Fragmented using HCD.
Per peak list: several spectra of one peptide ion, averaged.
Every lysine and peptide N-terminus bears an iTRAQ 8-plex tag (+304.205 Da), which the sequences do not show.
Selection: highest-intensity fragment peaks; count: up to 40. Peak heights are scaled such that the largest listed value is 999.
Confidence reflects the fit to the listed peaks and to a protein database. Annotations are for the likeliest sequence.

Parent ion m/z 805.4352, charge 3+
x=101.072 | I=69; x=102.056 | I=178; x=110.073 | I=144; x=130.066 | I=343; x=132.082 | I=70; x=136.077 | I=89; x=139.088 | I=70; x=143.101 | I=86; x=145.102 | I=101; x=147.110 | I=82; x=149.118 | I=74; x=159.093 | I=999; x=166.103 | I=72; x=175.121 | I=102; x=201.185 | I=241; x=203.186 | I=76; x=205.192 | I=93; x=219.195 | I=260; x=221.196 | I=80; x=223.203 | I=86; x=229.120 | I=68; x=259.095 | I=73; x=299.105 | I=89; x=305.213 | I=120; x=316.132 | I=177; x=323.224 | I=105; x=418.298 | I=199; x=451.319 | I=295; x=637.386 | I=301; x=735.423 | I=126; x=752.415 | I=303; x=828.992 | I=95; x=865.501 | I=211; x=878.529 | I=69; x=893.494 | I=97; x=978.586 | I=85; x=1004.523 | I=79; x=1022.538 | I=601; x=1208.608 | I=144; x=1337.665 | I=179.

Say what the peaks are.
imm(E): 102.056
imm(W): 159.093
internal EV: 229.120
whole tag: 305.213
internal EW: 316.132
b1: 418.298
y1: 451.319
y3: 637.386
b4: 735.423
y4: 752.415
y5: 865.501
b6: 893.494
y6: 978.586
b7-H2O: 1004.523
b7: 1022.538
b8: 1208.608
b9: 1337.665

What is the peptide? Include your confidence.
LTTDASEWEVLLDGEK 0.99